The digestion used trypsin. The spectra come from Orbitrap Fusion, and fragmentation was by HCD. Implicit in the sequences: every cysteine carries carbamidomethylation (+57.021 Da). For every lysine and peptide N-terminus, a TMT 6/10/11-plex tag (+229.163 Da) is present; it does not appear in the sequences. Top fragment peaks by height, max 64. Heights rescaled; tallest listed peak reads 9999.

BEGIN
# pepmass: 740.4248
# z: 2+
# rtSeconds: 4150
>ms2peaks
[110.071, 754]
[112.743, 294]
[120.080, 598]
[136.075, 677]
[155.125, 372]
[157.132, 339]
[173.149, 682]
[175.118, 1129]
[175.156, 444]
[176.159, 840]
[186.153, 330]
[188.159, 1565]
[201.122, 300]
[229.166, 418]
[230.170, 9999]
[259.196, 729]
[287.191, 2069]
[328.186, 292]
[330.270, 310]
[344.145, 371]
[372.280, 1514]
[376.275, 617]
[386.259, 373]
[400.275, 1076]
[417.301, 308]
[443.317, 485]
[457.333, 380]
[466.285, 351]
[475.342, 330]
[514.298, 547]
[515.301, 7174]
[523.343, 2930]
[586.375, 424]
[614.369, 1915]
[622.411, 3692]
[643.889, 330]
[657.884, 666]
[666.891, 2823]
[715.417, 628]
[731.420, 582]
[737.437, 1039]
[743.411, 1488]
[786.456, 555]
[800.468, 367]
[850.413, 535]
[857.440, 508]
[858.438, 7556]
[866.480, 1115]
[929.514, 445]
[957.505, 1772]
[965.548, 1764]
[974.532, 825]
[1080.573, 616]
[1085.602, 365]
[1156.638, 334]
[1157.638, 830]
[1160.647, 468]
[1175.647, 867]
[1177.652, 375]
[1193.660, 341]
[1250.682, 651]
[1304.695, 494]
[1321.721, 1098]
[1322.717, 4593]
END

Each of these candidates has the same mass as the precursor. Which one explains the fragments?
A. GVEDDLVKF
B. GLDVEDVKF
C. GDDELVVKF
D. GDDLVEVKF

Option B, GLDVEDVKF. How many b and y ions match? 10 for A, 15 for B, 7 for C and 7 for D.

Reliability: 0.99
Interpreted peaks: 120.080 imm(F) | 230.170 whole tag | 259.196 a1 | 287.191 b1 | 328.186 LDV internal | 344.145 DVE internal | 372.280 a2 | 400.275 b2 | 457.333 VK internal | 515.301 b3 | 523.343 y2 | 586.375 a4 | 614.369 b4 | 622.411 y3 | 657.884 b8(2+) | 715.417 a5 | 731.420 p-H2O(2+) | 737.437 y4 | 743.411 b5 | 858.438 b6 | 866.480 y5 | 929.514 a7 | 957.505 b7 | 965.548 y6 | 1080.573 y7 | 1175.647 y8-H2O | 1193.660 y8